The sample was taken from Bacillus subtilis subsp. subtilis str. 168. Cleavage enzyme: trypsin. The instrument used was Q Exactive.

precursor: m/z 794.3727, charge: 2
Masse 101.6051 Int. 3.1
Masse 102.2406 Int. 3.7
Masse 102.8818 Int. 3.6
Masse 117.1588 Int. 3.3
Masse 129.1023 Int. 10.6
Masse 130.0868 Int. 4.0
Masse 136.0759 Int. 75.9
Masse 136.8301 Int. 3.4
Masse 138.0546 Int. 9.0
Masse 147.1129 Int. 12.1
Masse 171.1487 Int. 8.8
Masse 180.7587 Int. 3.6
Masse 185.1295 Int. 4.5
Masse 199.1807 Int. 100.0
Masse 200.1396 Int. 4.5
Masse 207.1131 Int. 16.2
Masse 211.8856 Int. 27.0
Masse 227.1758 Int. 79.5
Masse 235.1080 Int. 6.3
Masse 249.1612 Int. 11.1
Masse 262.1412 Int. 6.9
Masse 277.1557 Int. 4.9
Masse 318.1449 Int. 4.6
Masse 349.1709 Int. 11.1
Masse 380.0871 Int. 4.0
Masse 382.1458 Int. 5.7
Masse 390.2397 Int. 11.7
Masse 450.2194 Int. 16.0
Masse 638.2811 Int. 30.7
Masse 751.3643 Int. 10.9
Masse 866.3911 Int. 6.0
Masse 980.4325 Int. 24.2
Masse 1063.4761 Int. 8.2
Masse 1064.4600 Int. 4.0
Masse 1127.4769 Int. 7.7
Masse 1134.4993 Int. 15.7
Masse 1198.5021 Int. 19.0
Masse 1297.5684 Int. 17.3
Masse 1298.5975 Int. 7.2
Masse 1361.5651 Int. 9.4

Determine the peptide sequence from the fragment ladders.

The precursor sits at m/z 794.3727 with charge 2+, so the neutral mass is 1586.731 Da.

y series, C-terminal residue first, counted from water plus a proton (19.018):
y1 147.1129: +128.0951 = K
y2 262.1412: +115.0283 = D
y3 349.1709: +87.0297 = S
y4 450.2194: +101.0485 = T
y6 638.2811: +188.0617 = maybe G + M, or S + T; order not shown
y7 751.3643: +113.0832 = L/I
y8 866.3911: +115.0268 = D
y9 980.4325: +114.0414 = N
y10 1127.4769: +147.0444 = M(+15.99)
y11 1198.5021: +71.0252 = A
y12 1361.5651: +163.0630 = Y
MH+ exceeds the last y ion by 226.17, corresponding to possibly L/I + L/I

b ladder as read from the N-terminus, with a proton (1.007) as the base:
b2 227.1758: +226.1685 = possibly L/I + L/I
b3 390.2397: +163.0639 = Y

What the steps support is [gap 226.1685]YAM[Oxidation]NDL[gap 188.0617]TSDK; they leave the rest open. L stands for leucine or isoleucine, which have the same mass.

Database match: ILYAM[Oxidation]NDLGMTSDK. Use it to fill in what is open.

IL accounts for the 226.1685 gap (calc. 226.168).
GM accounts for the 188.0617 gap (calc. 188.062).
Total: 1586.732 Da calculated, 1586.731 Da from the precursor.

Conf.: near certain, 99%
What each peak is: 199.1807 [a2], 227.1758 [b2], 136.0759 [imm. Y], 638.2811 [y6], 980.4325 [y9], 1198.5021 [y11], 1297.5684 [y12-CH4SO], 207.1131 [int. YA-CO], 450.2194 [y4], 147.1129 [y1], 390.2397 [b3], 249.1612 [int. LY-CO], 349.1709 [y3], 751.3643 [y7], 129.1023 [y1-H2O], 1361.5651 [y12], 1063.4761 [y10-CH4SO], 1127.4769 [y10], 262.1412 [y2], 235.1080 [int. YA], 866.3911 [y8], 382.1458 [int. YAM[Oxidation]], 277.1557 [int. LY], 130.0868 [y1-NH3]